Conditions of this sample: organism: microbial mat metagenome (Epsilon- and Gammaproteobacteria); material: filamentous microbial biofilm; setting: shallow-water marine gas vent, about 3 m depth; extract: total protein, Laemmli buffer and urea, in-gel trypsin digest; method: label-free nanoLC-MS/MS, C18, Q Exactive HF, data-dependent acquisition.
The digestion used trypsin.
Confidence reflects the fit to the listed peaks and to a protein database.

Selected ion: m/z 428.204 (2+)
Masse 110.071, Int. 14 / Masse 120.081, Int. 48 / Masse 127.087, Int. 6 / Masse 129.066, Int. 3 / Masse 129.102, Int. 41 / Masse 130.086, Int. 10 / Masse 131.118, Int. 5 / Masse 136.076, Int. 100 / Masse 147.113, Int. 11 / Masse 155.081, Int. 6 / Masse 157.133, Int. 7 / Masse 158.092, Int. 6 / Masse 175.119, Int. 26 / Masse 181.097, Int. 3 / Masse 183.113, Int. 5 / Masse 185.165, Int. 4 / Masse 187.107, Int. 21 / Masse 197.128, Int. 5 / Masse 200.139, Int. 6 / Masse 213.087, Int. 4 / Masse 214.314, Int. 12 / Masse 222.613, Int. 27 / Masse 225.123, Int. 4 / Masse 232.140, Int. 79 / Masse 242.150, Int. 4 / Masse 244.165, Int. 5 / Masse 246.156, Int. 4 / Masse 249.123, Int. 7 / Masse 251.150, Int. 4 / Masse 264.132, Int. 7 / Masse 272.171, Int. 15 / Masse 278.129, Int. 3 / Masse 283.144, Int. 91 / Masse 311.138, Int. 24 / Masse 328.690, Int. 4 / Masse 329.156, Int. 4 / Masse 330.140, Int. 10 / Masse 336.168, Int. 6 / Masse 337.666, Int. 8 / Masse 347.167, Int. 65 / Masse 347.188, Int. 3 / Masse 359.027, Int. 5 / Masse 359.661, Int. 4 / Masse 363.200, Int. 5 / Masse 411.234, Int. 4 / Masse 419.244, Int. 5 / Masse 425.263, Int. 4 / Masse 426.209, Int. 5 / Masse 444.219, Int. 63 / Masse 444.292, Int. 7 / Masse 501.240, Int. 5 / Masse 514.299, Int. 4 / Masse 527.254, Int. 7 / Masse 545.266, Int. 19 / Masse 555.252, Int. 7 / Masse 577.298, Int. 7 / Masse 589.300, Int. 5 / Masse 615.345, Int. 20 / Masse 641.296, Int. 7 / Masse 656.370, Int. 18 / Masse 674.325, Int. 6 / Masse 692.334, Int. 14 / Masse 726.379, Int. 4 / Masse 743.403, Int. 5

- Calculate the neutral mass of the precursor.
  Mass (neutral) 854.393 Da, computed as (m/z − 1.00728) × 2.

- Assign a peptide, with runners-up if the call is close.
  YFTPN[+0.9840]GR, 0.99

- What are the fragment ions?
  120.081  immonium F
136.076  immonium Y
158.092  y1-NH3
175.119  y1
213.087  int(PN[+0.9840])
222.613  y4(2+)
232.140  y2
249.123  int(FT)
264.132  y5-H2O(2+)
283.144  a2
311.138  b2
329.156  y3-H2O
330.140  y3-NH3
337.666  y6-H2O(2+)
347.167  y3
426.209  y4-H2O
444.219  y4
527.254  y5-H2O
545.266  y5
674.325  y6-H2O
692.334  y6

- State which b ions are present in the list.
  b2.

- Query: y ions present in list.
  y1, y2, y3, y4, y5 and y6.